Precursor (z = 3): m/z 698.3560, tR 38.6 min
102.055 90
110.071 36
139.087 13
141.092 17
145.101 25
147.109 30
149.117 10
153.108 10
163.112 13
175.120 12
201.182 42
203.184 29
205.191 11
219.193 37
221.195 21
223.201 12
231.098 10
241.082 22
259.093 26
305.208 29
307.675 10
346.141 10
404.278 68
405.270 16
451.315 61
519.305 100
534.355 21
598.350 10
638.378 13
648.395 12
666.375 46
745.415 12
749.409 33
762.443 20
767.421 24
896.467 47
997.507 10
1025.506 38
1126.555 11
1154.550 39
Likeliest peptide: [+304.2054]-VDFTEEEINNM[+15.9949]K[+304.2054], 99%
Molecular formula: C76[13C]14H145N21[15N]2O31S
Precursor error: -7.0 ppm
Peak assignments:
102.055 90 imm. E
110.071 36 n/a
139.087 13 n/a
141.092 17 n/a
145.101 25 n/a
147.109 30 n/a
149.117 10 n/a
153.108 10 n/a
163.112 13 n/a
175.120 12 n/a
201.182 42 n/a
203.184 29 n/a
205.191 11 n/a
219.193 37 n/a
221.195 21 n/a
223.201 12 n/a
231.098 10 internal TE
241.082 22 internal EE-H2O
259.093 26 internal EE
305.208 29 n/a
307.675 10 n/a
346.141 10 n/a
404.278 68 b1
405.270 16 n/a
451.315 61 y1
519.305 100 b2
534.355 21 y2-CH4SO
598.350 10 y2
638.378 13 a3
648.395 12 y3-CH4SO
666.375 46 b3
745.415 12 n/a
749.409 33 b4-H2O
762.443 20 y4-CH4SO
767.421 24 b4
896.467 47 b5
997.507 10 a6
1025.506 38 b6
1126.555 11 a7
1154.550 39 b7

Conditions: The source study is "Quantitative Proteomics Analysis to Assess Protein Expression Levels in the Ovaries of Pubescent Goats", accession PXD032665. The sample analysed here came from Capra hircus. Experimental condition: strain: Anhui white goat; material: ovary; itraq mix: prepubertal and pubertal ovaries. Peptides were produced with trypsin as the protease. Instrument for these spectra: Q Exactive HF.